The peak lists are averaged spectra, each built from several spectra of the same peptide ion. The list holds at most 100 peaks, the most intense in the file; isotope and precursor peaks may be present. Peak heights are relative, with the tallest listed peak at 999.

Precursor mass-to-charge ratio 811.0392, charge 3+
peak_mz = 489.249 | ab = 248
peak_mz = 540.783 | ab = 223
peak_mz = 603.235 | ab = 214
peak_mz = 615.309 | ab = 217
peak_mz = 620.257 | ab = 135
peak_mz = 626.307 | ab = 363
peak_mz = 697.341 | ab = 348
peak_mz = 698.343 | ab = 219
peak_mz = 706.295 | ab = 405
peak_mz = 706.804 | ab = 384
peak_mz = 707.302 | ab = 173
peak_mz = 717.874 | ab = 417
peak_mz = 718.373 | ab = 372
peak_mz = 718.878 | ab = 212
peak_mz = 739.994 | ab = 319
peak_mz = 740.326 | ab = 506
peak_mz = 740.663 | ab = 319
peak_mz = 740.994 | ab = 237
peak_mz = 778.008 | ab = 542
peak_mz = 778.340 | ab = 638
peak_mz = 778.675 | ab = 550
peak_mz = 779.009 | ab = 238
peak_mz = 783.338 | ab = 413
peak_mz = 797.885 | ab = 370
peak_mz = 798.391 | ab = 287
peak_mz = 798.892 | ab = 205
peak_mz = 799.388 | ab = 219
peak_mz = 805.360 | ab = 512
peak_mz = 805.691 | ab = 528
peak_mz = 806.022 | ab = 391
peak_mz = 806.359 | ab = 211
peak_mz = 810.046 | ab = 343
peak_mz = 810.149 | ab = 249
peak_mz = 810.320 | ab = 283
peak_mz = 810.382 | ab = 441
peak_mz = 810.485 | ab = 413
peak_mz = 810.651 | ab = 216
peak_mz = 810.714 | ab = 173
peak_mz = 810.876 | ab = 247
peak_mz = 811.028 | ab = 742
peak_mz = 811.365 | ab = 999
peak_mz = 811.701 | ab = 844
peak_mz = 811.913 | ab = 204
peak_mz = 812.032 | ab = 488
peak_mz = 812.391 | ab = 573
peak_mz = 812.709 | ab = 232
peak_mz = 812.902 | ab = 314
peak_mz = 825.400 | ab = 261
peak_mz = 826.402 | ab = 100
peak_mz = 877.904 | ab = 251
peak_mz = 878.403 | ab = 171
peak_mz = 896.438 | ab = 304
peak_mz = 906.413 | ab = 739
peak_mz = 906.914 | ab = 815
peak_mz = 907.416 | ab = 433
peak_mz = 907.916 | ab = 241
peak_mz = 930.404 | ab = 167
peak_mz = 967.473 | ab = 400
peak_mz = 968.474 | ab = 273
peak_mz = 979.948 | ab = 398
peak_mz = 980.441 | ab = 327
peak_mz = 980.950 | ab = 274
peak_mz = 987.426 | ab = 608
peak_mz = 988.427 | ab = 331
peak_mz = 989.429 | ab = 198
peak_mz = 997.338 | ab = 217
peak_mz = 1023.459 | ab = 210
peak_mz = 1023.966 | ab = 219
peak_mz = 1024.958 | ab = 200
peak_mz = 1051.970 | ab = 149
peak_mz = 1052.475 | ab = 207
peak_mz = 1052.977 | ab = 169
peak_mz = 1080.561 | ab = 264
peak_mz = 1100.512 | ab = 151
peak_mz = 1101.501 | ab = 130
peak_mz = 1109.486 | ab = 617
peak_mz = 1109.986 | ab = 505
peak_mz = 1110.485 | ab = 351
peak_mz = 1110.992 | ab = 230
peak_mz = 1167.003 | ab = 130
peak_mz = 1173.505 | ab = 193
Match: VNN[Deamidated]GSFGC[Carbamidomethyl]C[Carbamidomethyl]PASVLAAQAHWQR (prob. 0.95)
Mods: deamidation on N3, carbamidomethylation on C8 and carbamidomethylation on C9 | Share of listed intensity explained: 73% | Bond coverage: 16 of 21 | Order not shown by the fragments: P10-V13, W20-R22
Explained peaks: 489.25 y3; 540.78 y9(2+); 603.24 b6-17; 620.26 b6; 626.31 y4; 697.34 y5; 698.34 y5 M+1; 717.87 y13(2+); 718.37 y13(2+) M+1; 718.88 y13(2+) M+2; 739.99 y20(3+); 740.33 y20(3+) M+1; 740.66 y20(3+) M+2; 740.99 y20(3+) M+3; 778.01 y21(3+); 778.34 y21(3+) M+1; 778.68 y21(3+) M+2; 779.01 y21(3+) M+3; 797.89 y14(2+); 798.39 y14(2+) M+1; 798.89 y14(2+) M+2; 799.39 y14(2+) M+3; 805.36 p-17(3+); 805.69 p-17(3+) M+1; 806.02 p-17(3+) M+2; 806.36 p-17(3+) M+3; 811.03 p(3+); 811.37 p(3+) M+1; 811.70 p(3+) M+2; 812.03 p(3+) M+3; 825.40 y6; 826.40 y6 M+1; 877.90 y15(2+); 878.40 y15(2+) M+1; 896.44 y7; 906.41 y16(2+); 906.91 y16(2+) M+1; 907.42 y16(2+) M+2; 907.92 y16(2+) M+3; 967.47 y8; 968.47 y8 M+1; 979.95 y17(2+); 980.44 y17(2+) M+1; 980.95 y17(2+) M+2; 997.34 b9; 1023.46 y18(2+); 1023.97 y18(2+) M+1; 1051.97 y19(2+); 1052.48 y19(2+) M+1; 1052.98 y19(2+) M+2; 1080.56 y9; 1109.49 y20(2+); 1109.99 y20(2+) M+1; 1110.49 y20(2+) M+2; 1110.99 y20(2+) M+3

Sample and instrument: Species: Zea mays. Fragmentation by CID.